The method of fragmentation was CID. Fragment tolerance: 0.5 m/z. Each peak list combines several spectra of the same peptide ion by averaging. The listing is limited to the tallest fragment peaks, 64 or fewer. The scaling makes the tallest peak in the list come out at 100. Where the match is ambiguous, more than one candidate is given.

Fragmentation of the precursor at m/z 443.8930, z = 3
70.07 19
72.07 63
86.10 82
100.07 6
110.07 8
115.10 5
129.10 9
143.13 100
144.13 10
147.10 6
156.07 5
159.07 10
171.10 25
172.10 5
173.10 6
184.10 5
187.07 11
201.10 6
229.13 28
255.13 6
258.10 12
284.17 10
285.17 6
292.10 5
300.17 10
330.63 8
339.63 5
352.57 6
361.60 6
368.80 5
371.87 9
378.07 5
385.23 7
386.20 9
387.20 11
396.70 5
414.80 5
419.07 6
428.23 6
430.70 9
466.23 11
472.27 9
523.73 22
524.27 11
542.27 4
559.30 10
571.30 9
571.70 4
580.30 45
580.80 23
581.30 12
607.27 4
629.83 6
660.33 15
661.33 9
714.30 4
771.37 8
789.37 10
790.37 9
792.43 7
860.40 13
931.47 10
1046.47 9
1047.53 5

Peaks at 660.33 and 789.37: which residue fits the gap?
They sit 129.04 apart, and that matches glutamate (E) (residue mass 129.04).

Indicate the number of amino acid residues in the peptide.
13 residues long.

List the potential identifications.
AVIDAAETSSTHK [99%]

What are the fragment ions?
72.07 is immonium V, 86.10 is immonium L/I, 110.07 is immonium H, 129.10 is y1-H2O, 143.13 is a2, 147.10 is y1, 171.10 is b2, 284.17 is y2 or b3, 330.63 is y6++, 385.23 is y3, 386.20 is b8++ or y7-H2O++, 430.70 is y8++, 466.23 is y9++, 472.27 is y4, 523.73 is y10++ or b11++, 542.27 is y5-NH3, 559.30 is y5, 571.30 is y11-H2O++, 580.30 is y11++, 629.83 is y12++, 660.33 is y6, 771.37 is b8, 789.37 is y7, 860.40 is y8, 931.47 is y9, 1046.47 is y10 or b11

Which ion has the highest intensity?
m/z 143.13 is due to a2, that is, the first 2 residues (AV), charge 1+, minus CO.

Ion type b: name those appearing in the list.
b2 and b8.